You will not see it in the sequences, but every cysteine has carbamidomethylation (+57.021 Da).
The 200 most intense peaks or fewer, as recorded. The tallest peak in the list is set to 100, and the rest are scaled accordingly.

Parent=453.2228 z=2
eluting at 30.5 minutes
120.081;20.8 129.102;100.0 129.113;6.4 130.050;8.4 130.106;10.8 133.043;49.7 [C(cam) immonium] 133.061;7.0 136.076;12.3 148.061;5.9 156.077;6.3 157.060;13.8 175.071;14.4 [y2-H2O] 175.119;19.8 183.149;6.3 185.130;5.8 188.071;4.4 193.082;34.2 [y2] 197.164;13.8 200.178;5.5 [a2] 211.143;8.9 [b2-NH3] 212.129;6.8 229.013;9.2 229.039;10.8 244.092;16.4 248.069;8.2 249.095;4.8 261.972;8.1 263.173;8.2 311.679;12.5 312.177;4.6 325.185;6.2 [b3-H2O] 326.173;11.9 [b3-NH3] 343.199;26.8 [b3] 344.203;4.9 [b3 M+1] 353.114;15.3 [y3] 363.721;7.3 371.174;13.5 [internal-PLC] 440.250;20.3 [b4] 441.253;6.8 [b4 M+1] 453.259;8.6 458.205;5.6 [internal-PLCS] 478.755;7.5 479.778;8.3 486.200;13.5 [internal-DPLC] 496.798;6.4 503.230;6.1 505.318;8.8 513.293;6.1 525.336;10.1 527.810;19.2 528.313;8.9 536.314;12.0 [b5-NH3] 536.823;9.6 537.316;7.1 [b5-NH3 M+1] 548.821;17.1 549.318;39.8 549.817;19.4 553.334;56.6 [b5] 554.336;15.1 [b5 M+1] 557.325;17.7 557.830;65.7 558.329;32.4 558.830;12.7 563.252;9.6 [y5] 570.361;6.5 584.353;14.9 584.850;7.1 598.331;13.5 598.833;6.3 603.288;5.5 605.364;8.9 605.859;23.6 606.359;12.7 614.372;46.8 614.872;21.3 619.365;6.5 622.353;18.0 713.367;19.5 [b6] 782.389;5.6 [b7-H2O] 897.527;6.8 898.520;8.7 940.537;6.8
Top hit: KVDPLCSS
Posterior probability: 0.98
Could also be: nothing close
Formula: C37H64N10O14S; Monoisotopic mass: 904.4324 Da; Residues whose order the peaks leave open: K1-D3

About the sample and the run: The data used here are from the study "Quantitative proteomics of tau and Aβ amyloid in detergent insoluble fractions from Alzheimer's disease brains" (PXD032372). Sample species: Homo sapiens. The sample: material: frontal cortex; clinical group: Alzheimer's disease. The digest was prepared with Lys-N. The spectra come from Orbitrap Eclipse, and fragmentation was by HCD.